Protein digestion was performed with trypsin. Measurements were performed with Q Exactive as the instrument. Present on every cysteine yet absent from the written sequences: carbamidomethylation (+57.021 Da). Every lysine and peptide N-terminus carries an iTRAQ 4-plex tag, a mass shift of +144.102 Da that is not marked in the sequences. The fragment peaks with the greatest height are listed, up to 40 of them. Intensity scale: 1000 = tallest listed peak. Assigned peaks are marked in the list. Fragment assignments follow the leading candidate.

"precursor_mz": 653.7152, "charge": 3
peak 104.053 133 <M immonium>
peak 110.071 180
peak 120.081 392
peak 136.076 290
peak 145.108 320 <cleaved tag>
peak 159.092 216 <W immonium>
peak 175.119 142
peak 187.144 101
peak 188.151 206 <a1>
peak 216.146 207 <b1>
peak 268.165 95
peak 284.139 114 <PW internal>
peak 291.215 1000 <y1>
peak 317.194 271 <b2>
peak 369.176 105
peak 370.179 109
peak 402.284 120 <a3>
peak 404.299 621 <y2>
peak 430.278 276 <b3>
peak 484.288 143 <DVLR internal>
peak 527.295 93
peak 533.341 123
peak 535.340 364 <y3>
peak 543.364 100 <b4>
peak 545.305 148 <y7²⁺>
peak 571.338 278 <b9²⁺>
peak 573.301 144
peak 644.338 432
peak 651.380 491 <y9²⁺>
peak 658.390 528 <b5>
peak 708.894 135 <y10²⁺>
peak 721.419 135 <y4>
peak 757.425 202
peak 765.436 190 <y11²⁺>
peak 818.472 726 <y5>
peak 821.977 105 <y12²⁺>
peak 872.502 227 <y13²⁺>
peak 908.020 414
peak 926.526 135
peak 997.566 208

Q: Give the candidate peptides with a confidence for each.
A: {"ATILDVLRDPWMLK": 0.99}

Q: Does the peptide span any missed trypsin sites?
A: 1: after R8.